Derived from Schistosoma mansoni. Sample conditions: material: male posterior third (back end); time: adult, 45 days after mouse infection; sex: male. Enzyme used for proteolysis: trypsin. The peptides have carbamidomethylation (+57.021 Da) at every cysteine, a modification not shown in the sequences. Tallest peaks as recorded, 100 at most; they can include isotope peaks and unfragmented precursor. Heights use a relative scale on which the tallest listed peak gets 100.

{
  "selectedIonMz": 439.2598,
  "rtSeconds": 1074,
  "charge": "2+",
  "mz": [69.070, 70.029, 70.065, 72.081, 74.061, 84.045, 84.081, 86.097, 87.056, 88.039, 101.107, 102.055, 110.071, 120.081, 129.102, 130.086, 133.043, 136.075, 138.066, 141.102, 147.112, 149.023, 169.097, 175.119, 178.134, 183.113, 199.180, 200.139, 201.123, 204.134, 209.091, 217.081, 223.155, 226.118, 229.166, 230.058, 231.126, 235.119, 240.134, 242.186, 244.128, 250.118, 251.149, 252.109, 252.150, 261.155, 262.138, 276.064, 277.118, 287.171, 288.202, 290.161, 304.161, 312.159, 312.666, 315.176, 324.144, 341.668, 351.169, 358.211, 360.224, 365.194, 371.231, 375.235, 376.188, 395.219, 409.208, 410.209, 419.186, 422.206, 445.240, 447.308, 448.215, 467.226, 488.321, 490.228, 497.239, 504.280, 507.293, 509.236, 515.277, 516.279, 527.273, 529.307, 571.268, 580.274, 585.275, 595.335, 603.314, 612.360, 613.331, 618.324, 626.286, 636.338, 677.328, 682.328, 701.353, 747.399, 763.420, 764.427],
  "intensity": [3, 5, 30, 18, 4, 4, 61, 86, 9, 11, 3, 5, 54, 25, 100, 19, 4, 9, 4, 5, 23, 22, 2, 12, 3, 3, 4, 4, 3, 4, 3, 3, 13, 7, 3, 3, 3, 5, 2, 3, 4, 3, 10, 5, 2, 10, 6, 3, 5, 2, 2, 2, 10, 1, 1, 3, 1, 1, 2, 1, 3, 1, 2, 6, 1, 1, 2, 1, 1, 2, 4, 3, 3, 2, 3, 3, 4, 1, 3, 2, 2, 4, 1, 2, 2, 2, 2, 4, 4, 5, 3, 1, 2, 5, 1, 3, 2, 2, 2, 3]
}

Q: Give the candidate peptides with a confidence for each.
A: LKEFVNK
Estimated confidence: very strong

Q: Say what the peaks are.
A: 147.11 -> y1 +K | 261.16 -> y2 +N | 360.22 -> y3 +V | 507.29 -> y4 +F | 636.34 -> y5 +E | 764.43 -> y6 +K | 242.19 -> b2 +LK | 371.23 -> b3 +E | 129.10 -> y1-H2O | 130.09 -> y1-NH3 | 244.13 -> y2-NH3 | 618.32 -> y5-H2O | 747.40 -> y6-NH3 | 376.19 -> int. EFV | 490.23 -> int. EFVN | 504.28 -> int. KEFV | 72.08 -> immonium V | 84.05 -> immonium E-H2O | 84.08 -> immonium K-NH3 | 86.10 -> immonium L/I | 87.06 -> immonium N | 101.11 -> immonium K | 102.06 -> immonium E | 120.08 -> immonium F

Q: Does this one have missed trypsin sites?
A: Missed cleavages: 1; C-terminal to K2.

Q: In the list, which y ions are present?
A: y1, y2, y3, y4, y5 and y6.